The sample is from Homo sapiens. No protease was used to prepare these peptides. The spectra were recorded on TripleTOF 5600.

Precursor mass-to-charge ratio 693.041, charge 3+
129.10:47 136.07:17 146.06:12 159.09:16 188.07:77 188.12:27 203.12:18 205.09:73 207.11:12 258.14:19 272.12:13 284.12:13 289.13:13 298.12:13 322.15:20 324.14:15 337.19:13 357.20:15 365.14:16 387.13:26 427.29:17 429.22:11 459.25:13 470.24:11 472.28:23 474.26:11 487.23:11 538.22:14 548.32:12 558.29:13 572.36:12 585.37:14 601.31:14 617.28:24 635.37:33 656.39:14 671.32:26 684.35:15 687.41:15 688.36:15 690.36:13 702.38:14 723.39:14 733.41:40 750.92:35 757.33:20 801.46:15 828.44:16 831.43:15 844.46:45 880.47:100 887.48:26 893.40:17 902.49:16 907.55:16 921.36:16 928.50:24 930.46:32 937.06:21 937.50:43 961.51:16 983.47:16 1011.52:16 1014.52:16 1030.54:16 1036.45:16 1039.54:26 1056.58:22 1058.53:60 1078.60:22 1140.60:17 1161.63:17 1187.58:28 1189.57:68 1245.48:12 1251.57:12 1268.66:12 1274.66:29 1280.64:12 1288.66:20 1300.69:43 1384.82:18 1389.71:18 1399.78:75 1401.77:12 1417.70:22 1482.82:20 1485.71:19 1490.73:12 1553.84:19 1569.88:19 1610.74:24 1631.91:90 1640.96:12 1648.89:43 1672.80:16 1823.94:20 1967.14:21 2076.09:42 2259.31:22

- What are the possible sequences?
  LTKEVMVDDRLVTMQIW
Confidence: 99%

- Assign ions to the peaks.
  205.09,y1
429.22,y3-NH3
472.28,b4
684.35,b6-H2O
688.36,y11 2+
702.38,b6
750.92,b13 2+
801.46,b7
880.47,b15 2+
928.50,b16-NH3 2+
1014.52,b9-NH3
1161.63,y9
1187.58,b10
1300.69,b11
1399.78,b12
1482.82,b13-H2O
1631.91,b14

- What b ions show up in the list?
  b4, b6, b7, b10, b11, b12, b13, b14 and b15.

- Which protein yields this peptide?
  Ras-related protein Rab-7a (RAB7A, P51149), residues 46 to 62.